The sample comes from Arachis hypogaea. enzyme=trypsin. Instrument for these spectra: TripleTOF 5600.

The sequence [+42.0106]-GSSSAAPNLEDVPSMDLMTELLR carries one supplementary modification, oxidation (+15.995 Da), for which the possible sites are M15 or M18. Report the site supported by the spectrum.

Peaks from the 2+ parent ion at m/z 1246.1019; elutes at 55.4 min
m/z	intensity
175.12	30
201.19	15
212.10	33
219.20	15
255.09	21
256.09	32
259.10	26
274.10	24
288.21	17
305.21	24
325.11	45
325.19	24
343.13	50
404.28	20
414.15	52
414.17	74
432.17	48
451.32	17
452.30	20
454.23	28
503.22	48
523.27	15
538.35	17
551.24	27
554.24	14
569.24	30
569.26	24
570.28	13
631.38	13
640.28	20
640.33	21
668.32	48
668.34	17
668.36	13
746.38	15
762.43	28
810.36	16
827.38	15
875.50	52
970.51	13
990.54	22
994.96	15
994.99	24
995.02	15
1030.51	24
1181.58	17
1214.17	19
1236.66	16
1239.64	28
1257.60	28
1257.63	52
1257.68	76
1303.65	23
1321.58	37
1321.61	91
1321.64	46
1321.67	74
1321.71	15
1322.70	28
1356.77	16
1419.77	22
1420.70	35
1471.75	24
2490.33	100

The modification resides on M15; written in full, [+42.0106]-GSSSAAPNLEDVPSM[+15.9949]DLMTELLR. The signal assigned to y6 at 762.43, y7 at 875.50 and y8 at 990.54 is compatible with M15 and not with M18.

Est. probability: 99%
Peak identities:
y1: 175.12
b3-H2O: 256.09
b3: 274.10
y2: 288.21
internal PNL: 325.19
b4-H2O: 343.13
b5-H2O: 414.17
b5: 432.17
internal PNLE: 454.23
b6: 503.22
internal PNLED: 569.26
y5: 631.38
y6: 762.43
b9-NH3: 810.36
b9: 827.38
y7: 875.50
y8: 990.54
y17++: 994.99
y18++: 1030.51
y11-H2O: 1303.65
y11: 1321.64
y12: 1420.70
y13-CH4SO: 1471.75